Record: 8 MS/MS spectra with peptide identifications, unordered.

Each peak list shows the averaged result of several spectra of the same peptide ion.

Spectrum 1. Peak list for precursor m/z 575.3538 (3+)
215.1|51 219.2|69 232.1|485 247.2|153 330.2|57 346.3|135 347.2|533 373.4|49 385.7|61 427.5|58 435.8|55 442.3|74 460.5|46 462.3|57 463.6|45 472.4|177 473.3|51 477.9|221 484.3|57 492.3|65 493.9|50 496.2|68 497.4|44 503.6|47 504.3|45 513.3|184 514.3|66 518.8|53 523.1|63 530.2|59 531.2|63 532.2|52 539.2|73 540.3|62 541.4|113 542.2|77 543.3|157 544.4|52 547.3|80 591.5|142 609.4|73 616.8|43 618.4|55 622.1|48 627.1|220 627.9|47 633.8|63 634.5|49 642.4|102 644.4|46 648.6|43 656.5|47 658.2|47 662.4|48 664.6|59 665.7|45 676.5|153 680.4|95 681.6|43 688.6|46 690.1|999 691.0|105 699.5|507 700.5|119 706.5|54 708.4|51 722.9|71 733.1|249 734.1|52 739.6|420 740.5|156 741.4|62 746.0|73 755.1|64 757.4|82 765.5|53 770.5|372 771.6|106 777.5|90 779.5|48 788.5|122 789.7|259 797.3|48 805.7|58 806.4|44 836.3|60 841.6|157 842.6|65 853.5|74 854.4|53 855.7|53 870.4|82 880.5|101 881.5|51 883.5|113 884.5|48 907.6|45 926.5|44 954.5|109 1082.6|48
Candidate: VFVPVGGGGLAAGVAVLIK
Chance of being right: 99%
Elemental formula: C82H138N20O20
Protein match: L-threonine dehydratase biosynthetic IlvA (ilvA, P04968)
Protein positions: 183-201
Peak assignments: 373.4 (y3 +LIK) | 472.4 (y4 +V) | 543.3 (y5 +A) | 642.4 (y6 +V) | 699.5 (y7 +G) | 770.5 (y8 +A) | 841.6 (y9 +A) | 690.1 (y16 2+) | 739.6 (y17 2+ +V) | 247.2 (b2 +VF) | 346.3 (b3 +V) | 883.5 (b10) | 954.5 (b11 +A) | 513.3 (b12 2+ +A) | 1082.6 (b13 +G) | 591.5 (b14 2+ +V) | 627.1 (b15 2+ +A) | 676.5 (b16 2+ +V) | 733.1 (b17 2+ +L) | 789.7 (b18 2+ +I) | 219.2 (a2) | 477.9 (b11 2+ or y10 2+) | 473.3 (y4 isotope) | 544.4 (y5 isotope) | 700.5 (y7 isotope) | 771.6 (y8 isotope) | 842.6 (y9 isotope) | 884.5 (b10 isotope)

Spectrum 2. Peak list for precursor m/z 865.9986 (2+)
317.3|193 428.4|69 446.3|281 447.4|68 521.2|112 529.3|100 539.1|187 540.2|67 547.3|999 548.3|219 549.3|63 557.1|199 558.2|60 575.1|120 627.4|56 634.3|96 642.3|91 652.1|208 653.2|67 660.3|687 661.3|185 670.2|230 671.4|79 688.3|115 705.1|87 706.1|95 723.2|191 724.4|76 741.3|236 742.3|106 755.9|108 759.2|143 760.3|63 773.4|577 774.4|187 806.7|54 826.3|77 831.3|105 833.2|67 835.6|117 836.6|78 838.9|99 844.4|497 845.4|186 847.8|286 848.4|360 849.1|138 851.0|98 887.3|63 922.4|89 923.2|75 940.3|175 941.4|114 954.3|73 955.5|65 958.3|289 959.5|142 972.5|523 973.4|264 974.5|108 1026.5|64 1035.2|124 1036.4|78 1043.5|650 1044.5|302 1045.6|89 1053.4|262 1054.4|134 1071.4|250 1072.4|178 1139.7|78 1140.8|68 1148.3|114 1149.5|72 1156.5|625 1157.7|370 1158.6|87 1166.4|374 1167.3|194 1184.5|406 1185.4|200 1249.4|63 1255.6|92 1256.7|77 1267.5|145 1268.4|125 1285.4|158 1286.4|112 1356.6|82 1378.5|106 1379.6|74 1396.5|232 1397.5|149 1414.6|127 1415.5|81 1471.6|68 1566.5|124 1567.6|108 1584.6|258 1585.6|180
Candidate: TTTATVLAQAIITEGLK
Chance of being right: 99%
Elemental formula: C76H135N19O26
Protein match: Chaperonin GroEL (groEL, P0A6F5)
Protein positions: 89-105
Peak assignments: 317.3 (y3 +GLK) | 446.3 (y4 +E) | 547.3 (y5 +T) | 660.3 (y6 +I) | 773.4 (y7 +I) | 844.4 (y8 +A) | 972.5 (y9 +Q) | 1043.5 (y10 +A) | 1156.5 (y11 +L) | 1255.6 (y12 +V) | 1356.6 (y13 +T) | 575.1 (b6) | 688.3 (b7 +L) | 759.2 (b8 +A) | 887.3 (b9 +Q) | 958.3 (b10 +A) | 1071.4 (b11 +I) | 1184.5 (b12 +I) | 1414.6 (b14 +TE) | 1471.6 (b15 +G) | 1584.6 (b16 +L) | 642.3 (y6-H2O) | 826.3 (y8-H2O) | 1026.5 (y10-NH3) | 1139.7 (y11-NH3) | 557.1 (b6-H2O) | 670.2 (b7-H2O) | 741.3 (b8-H2O) | 940.3 (b10-H2O) | 1053.4 (b11-H2O) | 1267.5 (b13-H2O) | 447.4 (y4 isotope) | 548.3 (y5 isotope) | 558.2 (b6-H2O isotope) | 661.3 (y6 isotope) | 742.3 (b8-H2O isotope) | 760.3 (b8 isotope) | 774.4 (y7 isotope) | 845.4 (y8 isotope) | 973.4 (y9 isotope) | 1044.5 (y10 isotope) | 1054.4 (b11-H2O isotope) | 1072.4 (b11 isotope) | 1140.8 (y11-NH3 isotope) | 1157.7 (y11 isotope) | 1185.4 (b12 isotope) | 1256.7 (y12 isotope) | 1268.4 (b13-H2O isotope) | 1415.5 (b14 isotope) | 1585.6 (b16 isotope)

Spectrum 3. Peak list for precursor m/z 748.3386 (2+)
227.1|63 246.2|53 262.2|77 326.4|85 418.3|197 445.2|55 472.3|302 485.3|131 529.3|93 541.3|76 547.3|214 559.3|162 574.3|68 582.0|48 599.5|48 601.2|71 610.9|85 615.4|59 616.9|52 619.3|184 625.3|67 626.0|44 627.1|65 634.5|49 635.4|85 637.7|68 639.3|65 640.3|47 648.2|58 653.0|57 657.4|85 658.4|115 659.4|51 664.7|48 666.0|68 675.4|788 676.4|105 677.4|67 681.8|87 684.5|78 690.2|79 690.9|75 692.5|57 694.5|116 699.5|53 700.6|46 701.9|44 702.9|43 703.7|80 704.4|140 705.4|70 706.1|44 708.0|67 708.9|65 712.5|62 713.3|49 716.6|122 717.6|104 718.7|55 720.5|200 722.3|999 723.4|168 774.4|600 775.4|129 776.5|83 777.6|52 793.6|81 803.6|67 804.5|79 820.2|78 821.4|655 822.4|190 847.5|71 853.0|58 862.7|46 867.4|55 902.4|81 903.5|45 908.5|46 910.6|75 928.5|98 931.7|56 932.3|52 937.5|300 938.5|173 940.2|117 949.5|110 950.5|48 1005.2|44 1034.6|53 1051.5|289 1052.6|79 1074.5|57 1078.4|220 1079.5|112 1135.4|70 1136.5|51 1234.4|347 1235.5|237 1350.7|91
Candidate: Q(-17.03)FGENYVQEGVDK
Chance of being right: 99%
Elemental formula: C66H94N16O24
Protein match: Pyridoxal phosphate homeostasis protein (yggS, P67080)
Protein positions: 53-65
Peak assignments: 262.2 (y2 +DK) | 418.3 (y4 +GV) | 547.3 (y5 +E) | 675.4 (y6 +Q) | 774.4 (y7 +V) | 937.5 (y8 +Y) | 1051.5 (y9 +N) | 619.3 (y11 2+ +GE) | 445.2 (b4) | 559.3 (b5 +N) | 722.3 (b6 +Y) | 821.4 (b7 +V) | 949.5 (b8 +Q) | 1078.4 (b9 +E) | 1135.4 (b10 +G) | 1234.4 (b11 +V) | 529.3 (y5-H2O) | 657.4 (y6-H2O) | 658.4 (y6-NH3) | 1034.6 (y9-NH3) | 541.3 (b5-H2O) | 659.4 (y6-NH3 isotope) | 676.4 (y6 isotope) | 723.4 (b6 isotope) | 775.4 (y7 isotope) | 822.4 (b7 isotope) | 938.5 (y8 isotope) | 950.5 (b8 isotope) | 1052.6 (y9 isotope) | 1079.5 (b9 isotope) | 1136.5 (b10 isotope) | 1235.5 (b11 isotope)

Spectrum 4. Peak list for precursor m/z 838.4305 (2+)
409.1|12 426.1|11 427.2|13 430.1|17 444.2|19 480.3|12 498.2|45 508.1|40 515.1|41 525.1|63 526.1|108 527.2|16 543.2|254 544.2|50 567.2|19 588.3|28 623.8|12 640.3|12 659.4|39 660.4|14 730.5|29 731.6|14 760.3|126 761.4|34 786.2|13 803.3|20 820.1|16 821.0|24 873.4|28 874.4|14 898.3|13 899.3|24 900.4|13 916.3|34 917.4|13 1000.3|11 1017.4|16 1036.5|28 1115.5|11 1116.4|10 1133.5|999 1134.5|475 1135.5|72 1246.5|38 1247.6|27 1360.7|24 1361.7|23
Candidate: TDVNLPYITADATGPK
Chance of being right: 99%
Elemental formula: C74H118N18O26
Protein match: Chaperone protein DnaK (dnaK, P0A6Y8)
Protein positions: 279-294
Peak assignments: 588.3 (y6) | 659.4 (y7 +A) | 760.3 (y8 +T) | 873.4 (y9 +I) | 1036.5 (y10 +Y) | 1133.5 (y11 +P) | 1360.7 (y13 +NL) | 730.5 (y14 2+ +V) | 543.2 (b5) | 916.3 (b8 +PYI) | 525.1 (b5-H2O) | 526.1 (b5-NH3) | 899.3 (b8-NH3) | 515.1 (a5) | 527.2 (b5-NH3 isotope) | 544.2 (b5 isotope) | 660.4 (y7 isotope) | 761.4 (y8 isotope) | 874.4 (y9 isotope) | 900.4 (b8-NH3 isotope) | 917.4 (b8 isotope) | 1134.5 (y11 isotope) | 1361.7 (y13 isotope)

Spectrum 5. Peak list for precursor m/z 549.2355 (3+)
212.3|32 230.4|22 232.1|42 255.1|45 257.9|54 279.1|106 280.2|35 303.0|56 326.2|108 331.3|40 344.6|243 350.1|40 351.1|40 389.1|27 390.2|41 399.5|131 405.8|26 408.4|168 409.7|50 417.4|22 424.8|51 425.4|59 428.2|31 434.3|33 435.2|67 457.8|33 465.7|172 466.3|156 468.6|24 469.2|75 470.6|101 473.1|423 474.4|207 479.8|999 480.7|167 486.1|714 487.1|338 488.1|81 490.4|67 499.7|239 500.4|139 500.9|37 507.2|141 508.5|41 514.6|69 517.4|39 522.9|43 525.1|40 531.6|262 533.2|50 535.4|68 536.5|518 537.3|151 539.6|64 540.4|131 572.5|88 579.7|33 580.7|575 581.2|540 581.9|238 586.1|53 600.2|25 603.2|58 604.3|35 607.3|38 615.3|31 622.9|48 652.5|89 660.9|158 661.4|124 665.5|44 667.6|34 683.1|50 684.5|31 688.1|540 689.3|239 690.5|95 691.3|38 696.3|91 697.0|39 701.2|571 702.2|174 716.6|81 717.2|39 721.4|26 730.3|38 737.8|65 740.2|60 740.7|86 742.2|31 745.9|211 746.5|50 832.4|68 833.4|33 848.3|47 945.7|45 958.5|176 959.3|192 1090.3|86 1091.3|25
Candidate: TIHSFDPC(+57.02)MAC(+57.02)AVH
Chance of being right: 99%
Elemental formula: C69H104N20O21S3
Protein match: Hydrogenase-2 large chain (hybC, P0ACE0)
Protein positions: 539-552
Peak assignments: 255.1 (y2 +VH) | 326.2 (y3 +A) | 486.1 (y4 +C(+57.02)) | 279.1 (y5 2+ +A) | 688.1 (y6 +M) | 344.6 (y6 2+) | 848.3 (y7 +C(+57.02)) | 473.1 (y8 2+ +P) | 716.6 (y12 2+) | 586.1 (b5) | 701.2 (b6 +D) | 399.5 (b7 2+ +P) | 958.5 (b8 +C(+57.02)) | 479.8 (b8 2+) | 580.7 (b10 2+ +MA) | 660.9 (b11 2+ +C(+57.02)) | 696.3 (b12 2+ +A) | 745.9 (b13 2+ +V) | 470.6 (b8-H2O 2+) | 702.2 (b6 isotope)

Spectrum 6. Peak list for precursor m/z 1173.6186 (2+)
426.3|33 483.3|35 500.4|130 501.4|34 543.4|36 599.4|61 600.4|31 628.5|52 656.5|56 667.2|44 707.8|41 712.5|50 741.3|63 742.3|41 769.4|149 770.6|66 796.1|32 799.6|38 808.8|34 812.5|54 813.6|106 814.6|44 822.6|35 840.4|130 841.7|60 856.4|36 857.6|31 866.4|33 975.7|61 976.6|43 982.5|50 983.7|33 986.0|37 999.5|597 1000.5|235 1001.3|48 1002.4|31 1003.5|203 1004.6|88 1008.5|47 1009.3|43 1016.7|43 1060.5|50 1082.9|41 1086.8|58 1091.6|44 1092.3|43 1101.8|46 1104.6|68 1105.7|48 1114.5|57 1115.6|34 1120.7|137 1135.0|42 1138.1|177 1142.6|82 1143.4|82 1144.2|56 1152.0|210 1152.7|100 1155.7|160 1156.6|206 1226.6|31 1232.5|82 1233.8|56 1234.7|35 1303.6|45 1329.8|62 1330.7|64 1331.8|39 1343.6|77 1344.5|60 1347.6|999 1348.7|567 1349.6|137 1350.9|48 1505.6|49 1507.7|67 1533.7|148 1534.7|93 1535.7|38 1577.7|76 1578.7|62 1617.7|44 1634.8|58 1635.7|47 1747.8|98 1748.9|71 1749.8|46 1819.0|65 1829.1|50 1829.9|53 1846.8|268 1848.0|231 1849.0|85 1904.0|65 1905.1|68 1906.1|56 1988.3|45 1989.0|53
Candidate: RTTPSIIAYTQDGETLVGQPAK
Chance of being right: 99%
Elemental formula: C102H168N28O35
Protein match: Chaperone protein DnaK (dnaK, P0A6Y8)
Protein positions: 34-55
Peak assignments: 500.4 (y5) | 599.4 (y6 +V) | 712.5 (y7 +L) | 813.6 (y8 +T) | 999.5 (y10 +GE) | 1114.5 (y11 +D) | 1343.6 (y13 +TQ) | 1577.7 (y15 +AY) | 769.4 (b7) | 840.4 (b8 +A) | 1003.5 (b9 +Y) | 1104.6 (b10 +T) | 1232.5 (b11 +Q) | 1347.6 (b12 +D) | 1533.7 (b14 +GE) | 1634.8 (b15 +T) | 1747.8 (b16 +L) | 1846.8 (b17 +V) | 1904.0 (b18 +G) | 483.3 (y5-NH3) | 982.5 (y10-NH3) | 1330.7 (b12-NH3) | 1617.7 (b15-NH3) | 812.5 (a8) | 501.4 (y5 isotope) | 600.4 (y6 isotope) | 770.6 (b7 isotope) | 814.6 (y8 isotope) | 1000.5 (y10 isotope) | 1004.6 (b9 isotope) | 1105.7 (b10 isotope) | 1115.6 (y11 isotope) | 1331.8 (b12-NH3 isotope) | 1344.5 (y13 isotope) | 1348.7 (b12 isotope) | 1534.7 (b14 isotope) | 1578.7 (y15 isotope) | 1635.7 (b15 isotope) | 1748.9 (b16 isotope) | 1848.0 (b17 isotope) | 1905.1 (b18 isotope)

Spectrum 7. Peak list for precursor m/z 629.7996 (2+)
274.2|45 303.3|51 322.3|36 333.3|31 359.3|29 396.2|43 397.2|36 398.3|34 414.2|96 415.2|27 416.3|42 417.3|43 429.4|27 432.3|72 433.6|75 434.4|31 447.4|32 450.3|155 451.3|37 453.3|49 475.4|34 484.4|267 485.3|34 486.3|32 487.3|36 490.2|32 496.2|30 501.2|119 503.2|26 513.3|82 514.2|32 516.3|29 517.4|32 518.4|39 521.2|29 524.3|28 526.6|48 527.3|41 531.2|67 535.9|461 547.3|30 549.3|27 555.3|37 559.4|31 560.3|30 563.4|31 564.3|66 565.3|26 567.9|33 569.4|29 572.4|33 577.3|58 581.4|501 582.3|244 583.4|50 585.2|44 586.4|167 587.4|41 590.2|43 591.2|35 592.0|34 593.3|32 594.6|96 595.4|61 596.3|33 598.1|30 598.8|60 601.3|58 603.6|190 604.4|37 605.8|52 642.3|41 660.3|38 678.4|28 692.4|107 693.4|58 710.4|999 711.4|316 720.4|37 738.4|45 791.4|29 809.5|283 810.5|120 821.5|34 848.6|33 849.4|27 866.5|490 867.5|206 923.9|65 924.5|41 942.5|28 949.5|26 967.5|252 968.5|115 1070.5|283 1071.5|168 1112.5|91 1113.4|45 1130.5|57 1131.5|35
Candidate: STCTGVEMFRK
Chance of being right: 99%
Elemental formula: C52H87N15O17S2
Peak assignments: 303.3 (y2 +RK) | 450.3 (y3 +F) | 581.4 (y4 +M) | 710.4 (y5 +E) | 809.5 (y6 +V) | 866.5 (y7 +G) | 967.5 (y8 +T) | 484.4 (y8 2+) | 1070.5 (y9 +C) | 535.9 (y9 2+) | 586.4 (y10 2+ +T) | 549.3 (b6) | 678.4 (b7 +E) | 1112.5 (b10 +MFR) | 564.3 (y4-NH3) | 692.4 (y5-H2O) | 949.5 (y8-H2O) | 274.2 (b3-H2O) | 660.3 (b7-H2O) | 451.3 (y3 isotope) | 565.3 (y4-NH3 isotope) | 582.3 (y4 isotope) | 711.4 (y5 isotope) | 810.5 (y6 isotope) | 867.5 (y7 isotope) | 968.5 (y8 isotope) | 1071.5 (y9 isotope) | 1113.4 (b10 isotope)

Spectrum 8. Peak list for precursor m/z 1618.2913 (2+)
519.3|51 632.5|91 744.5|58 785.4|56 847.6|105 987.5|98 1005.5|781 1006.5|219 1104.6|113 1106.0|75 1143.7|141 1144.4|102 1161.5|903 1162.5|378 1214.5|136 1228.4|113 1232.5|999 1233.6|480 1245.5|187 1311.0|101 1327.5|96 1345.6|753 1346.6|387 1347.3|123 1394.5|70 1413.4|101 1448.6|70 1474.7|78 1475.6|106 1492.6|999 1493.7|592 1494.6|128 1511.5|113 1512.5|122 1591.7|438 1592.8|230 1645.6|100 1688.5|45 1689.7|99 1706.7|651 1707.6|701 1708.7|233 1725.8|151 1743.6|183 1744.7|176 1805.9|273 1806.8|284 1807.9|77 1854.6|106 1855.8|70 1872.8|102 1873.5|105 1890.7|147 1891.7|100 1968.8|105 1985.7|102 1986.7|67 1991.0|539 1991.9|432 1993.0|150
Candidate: TTGPEIWEDTDGQVDVFIAGVGTGGTLTGVSR
Chance of being right: 90%
Elemental formula: C140H219N37O51
Protein match: Cysteine synthase A (cysK, P0ABK5)
Protein positions: 156-187
Peak assignments: 519.3 (y5) | 632.5 (y6 +L) | 847.6 (y9 +GGT) | 1005.5 (y11 +GT) | 1104.6 (y12 +V) | 1161.5 (y13 +G) | 1232.5 (y14 +A) | 1345.6 (y15 +I) | 1492.6 (y16 +F) | 1591.7 (y17 +V) | 1706.7 (y18 +D) | 1805.9 (y19 +V) | 1991.0 (y21 +GQ) | 785.4 (b7) | 1245.5 (b11) | 1743.6 (b16) | 1890.7 (b17 +F) | 1144.4 (y13-NH3) | 1214.5 (y14-H2O) | 1327.5 (y15-H2O) | 1474.7 (y16-H2O) | 1475.6 (y16-NH3) | 1689.7 (y18-NH3) | 1413.4 (b13-NH3) | 1511.5 (b14-H2O) | 1512.5 (b14-NH3) | 1725.8 (b16-H2O) | 1872.8 (b17-H2O) | 1985.7 (b18-H2O) | 1006.5 (y11 isotope) | 1162.5 (y13 isotope) | 1233.6 (y14 isotope) | 1346.6 (y15 isotope) | 1493.7 (y16 isotope) | 1592.8 (y17 isotope) | 1707.6 (y18 isotope) | 1744.7 (b16 isotope) | 1806.8 (y19 isotope) | 1891.7 (b17 isotope) | 1991.9 (y21 isotope)

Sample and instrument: The sample comes from Escherichia coli. Which fragmentation method? CID. The fragment scans are low resolution (about ±0.5 m/z).